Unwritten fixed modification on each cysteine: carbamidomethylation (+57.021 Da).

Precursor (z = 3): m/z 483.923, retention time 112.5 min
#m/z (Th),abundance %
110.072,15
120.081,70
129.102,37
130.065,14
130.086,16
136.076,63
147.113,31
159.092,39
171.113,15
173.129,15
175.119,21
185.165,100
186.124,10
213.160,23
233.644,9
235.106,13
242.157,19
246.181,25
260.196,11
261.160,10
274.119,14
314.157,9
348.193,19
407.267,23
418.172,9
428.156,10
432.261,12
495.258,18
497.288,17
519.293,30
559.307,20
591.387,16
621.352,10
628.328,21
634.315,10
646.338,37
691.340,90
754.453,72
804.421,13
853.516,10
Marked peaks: 129.102 y(1)-H2O, 130.086 y(1)-NH3, 147.113 y(1), 159.092 imm. W, 246.181 y(2), 432.261 y(3), 519.293 y(4), 559.307 b(4), 628.328 b(5)-H2O, 634.315 y(5), 646.338 b(5), 691.340 y(6), 804.421 y(7)
Candidates: {"KLWMSLGDSWVK": 0.99}
Molecular formula: C68H104N16O17S
Calculated mass: 1448.7486 Da
Intensity explained: 38%
Bond coverage: 8 of 11
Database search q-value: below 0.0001
Organism: Mus musculus
Measured neutral mass: 1448.747 Da

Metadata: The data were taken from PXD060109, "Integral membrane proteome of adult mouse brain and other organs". Origin (species): Mus musculus. The sample: genotype: wild type; material: kidney; extract: integral membrane fraction (carbonate-extracted); time: adult. Cleavage enzyme: trypsin.